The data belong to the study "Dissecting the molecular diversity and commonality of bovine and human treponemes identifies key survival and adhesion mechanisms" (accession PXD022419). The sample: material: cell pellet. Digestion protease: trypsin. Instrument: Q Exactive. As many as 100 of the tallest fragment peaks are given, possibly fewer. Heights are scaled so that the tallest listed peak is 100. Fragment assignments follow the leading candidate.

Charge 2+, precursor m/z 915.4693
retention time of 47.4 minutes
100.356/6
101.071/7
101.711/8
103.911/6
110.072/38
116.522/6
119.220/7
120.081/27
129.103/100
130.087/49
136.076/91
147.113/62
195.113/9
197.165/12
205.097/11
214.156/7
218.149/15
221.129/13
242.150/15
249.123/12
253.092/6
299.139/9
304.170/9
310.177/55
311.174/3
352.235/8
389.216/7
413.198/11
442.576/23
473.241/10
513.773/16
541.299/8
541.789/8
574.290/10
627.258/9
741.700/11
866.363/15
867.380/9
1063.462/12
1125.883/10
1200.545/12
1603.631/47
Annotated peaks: y1+ 147.113; y2+ 310.177; y3+ 473.241; y4+ 574.290; y10+ 1200.545; b9++ 513.773; y1-H2O+ 129.103; y1-NH3+ 130.087; b3-H2O+ 352.235; int. IQ-CO 214.156; int. IQ 242.150; int. HD 253.092; imm(Q) 101.071; imm(H) 110.072; imm(F) 120.081; imm(Y) 136.076
Hits:
1. KIQLFHDSGMVTYYK (prob. 0.99)
Mods: none | Error: +3.2 ppm | Explained intensity: 64% | Cleavages seen: 6 of 14 | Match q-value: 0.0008 | Measured neutral mass: 1828.924 Da | Order taken from the database: K1-F5, H6-G9, M10-V11